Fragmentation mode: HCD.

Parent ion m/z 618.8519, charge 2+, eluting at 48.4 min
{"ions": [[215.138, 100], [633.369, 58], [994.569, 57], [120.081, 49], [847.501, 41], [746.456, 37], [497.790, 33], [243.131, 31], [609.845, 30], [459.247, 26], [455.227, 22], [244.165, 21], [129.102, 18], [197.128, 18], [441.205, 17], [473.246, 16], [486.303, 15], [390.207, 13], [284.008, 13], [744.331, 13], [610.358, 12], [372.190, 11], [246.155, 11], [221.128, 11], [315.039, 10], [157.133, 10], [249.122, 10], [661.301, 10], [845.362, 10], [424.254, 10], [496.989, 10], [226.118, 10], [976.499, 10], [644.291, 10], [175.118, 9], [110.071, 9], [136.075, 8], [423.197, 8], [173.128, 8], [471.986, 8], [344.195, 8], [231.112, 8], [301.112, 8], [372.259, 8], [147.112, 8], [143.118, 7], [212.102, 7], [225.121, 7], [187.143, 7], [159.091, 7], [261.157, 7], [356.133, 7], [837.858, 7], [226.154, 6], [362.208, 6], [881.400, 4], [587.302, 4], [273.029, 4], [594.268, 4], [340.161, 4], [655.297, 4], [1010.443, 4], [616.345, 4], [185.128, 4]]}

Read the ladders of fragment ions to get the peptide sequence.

The precursor at m/z 618.8519 with charge 2+ has a neutral mass of 1235.689 Da.

y ladder from the C-terminus, baseline water + proton = 19.018:
y1 147.112: +128.094 = K
y2 244.165: +97.053 = P
y3 372.259: +128.094 = K
y4 486.303: +114.044 = N
y5 633.369: +147.066 = F
y6 746.456: +113.087 = L/I
y7 847.501: +101.045 = T
y8 994.569: +147.068 = F
From the last y ion to the whole peptide (MH+): 242.13 = a gap that fits E + L/I, or K + N (order open)

These singly charged ions give only part of the sequence: [gap 242.13]FTLFNKPK. L = Leu or Ile.

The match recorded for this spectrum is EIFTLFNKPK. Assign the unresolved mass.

Gap 242.13 -> EI (242.127)
The peptide's calculated mass is 1235.691 Da.

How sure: high
Peak assignments: {"215.138": "a2", "633.369": "y5", "994.569": "y8", "120.081": "immonium F", "847.501": "y7", "746.456": "y6", "497.790": "y8^2+", "243.131": "b2", "609.845": "p-18^2+", "244.165": "y2", "129.102": "y1-18", "486.303": "y4", "372.190": "b3-18", "221.128": "internal FT-28", "249.122": "internal FT", "424.254": "y7^2+", "231.112": "internal FT-18", "372.259": "y3", "147.112": "y1", "225.121": "b2-18", "261.157": "internal IF", "226.154": "y2-18", "362.208": "a3", "616.345": "y5-17"}